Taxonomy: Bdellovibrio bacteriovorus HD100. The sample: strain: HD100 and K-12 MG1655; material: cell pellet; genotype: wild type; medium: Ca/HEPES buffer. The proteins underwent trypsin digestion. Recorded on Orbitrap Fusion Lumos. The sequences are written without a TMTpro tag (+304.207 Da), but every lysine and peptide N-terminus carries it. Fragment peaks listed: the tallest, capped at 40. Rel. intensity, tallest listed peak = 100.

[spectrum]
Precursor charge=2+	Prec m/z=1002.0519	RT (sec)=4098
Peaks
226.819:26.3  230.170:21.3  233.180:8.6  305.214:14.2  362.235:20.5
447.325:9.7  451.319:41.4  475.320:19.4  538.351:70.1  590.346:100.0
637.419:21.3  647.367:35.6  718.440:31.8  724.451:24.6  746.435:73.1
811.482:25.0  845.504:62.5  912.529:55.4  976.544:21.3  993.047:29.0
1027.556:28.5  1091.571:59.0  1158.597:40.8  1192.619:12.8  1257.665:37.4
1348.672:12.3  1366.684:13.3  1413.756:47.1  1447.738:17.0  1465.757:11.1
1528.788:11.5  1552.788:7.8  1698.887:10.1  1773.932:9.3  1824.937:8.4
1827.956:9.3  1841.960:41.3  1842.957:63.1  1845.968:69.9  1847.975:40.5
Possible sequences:
- GLDGVVMDTSSVSK, high, 99%
PTMs: only the fixed ones; Molecular formula: C73[13C]14H149N17[15N]4O29S; Bonds covered: 13 of 13; Species: Bdellovibrio bacteriovorus; Residues the ladder does not order: none
Marked peaks:
- cleaved tag, 305.21
- b1, 362.24
- a2, 447.33
- y1, 451.32
- b2, 475.32
- y2, 538.35
- b3, 590.35
- y3, 637.42
- b4, 647.37
- a5, 718.44
- y4, 724.45
- b5, 746.44
- y5, 811.48
- b6, 845.50
- y6, 912.53
- b7, 976.54
- precursor-H2O++, 993.05
- y7, 1027.56
- b8, 1091.57
- y8, 1158.60
- b9, 1192.62
- y9, 1257.67
- b11-H2O, 1348.67
- b11, 1366.68
- y11, 1413.76
- b12-H2O, 1447.74
- b12, 1465.76
- y12, 1528.79
- b13, 1552.79